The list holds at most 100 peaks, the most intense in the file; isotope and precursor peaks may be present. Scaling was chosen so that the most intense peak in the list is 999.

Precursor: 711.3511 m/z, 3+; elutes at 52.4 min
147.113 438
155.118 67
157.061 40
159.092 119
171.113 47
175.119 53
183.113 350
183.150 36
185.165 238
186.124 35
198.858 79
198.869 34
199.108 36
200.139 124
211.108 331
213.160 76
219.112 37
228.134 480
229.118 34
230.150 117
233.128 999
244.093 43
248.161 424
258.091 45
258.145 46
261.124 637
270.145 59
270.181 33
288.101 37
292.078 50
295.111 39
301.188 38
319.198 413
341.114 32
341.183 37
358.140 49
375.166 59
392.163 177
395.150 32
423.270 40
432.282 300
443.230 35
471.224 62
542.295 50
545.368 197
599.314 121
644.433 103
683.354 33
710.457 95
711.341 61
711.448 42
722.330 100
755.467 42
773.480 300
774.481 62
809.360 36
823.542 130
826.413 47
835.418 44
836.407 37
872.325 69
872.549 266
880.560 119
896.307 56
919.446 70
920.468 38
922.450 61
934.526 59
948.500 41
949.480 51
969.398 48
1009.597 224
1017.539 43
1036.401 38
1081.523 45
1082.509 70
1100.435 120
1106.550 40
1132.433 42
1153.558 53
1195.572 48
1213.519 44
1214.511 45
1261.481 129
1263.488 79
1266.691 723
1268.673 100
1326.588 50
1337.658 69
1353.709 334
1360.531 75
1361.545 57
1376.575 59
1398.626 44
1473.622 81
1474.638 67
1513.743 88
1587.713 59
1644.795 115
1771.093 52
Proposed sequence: INPYMC(cam)SPC(cam)HVEVILATK (high, 99%)
Molecular formula: C93H150N24O27S3; Mass error: +2.4 ppm; Bond coverage: 14 of 17; Observed mass: 2131.031 Da
Fragment ions: y1 (147.113), internal-VI-CO (185.165), a2 (200.139), b2-NH3 (211.108), internal-VI (213.160), b2 (228.134), internal-VE (229.118), y2-H2O (230.150), internal-PY-CO (233.128), y2 (248.161), internal-PC(cam) (258.091), internal-PY (261.124), internal-MC(cam) (292.078), internal-YM (295.111), y3-H2O (301.188), y3 (319.198), internal-NPY (375.166), internal-PYM (392.163), internal-PC(cam)H (395.150), y4 (432.282), b4-NH3 (471.224), y5 (545.368), y6 (644.433), internal-PC(cam)HVEV (722.330), y7-H2O (755.467), y7 (773.480), y7 isotope (774.481), y8 (872.549), y9 (1009.597), y11 (1266.691), y12 (1353.709), y13 (1513.743), y14 (1644.795)

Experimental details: Sample species: Schistosoma mansoni. Experimental condition: material: esophageal fragment; time: adult, 45 days after mouse infection. Protein cleavage by trypsin.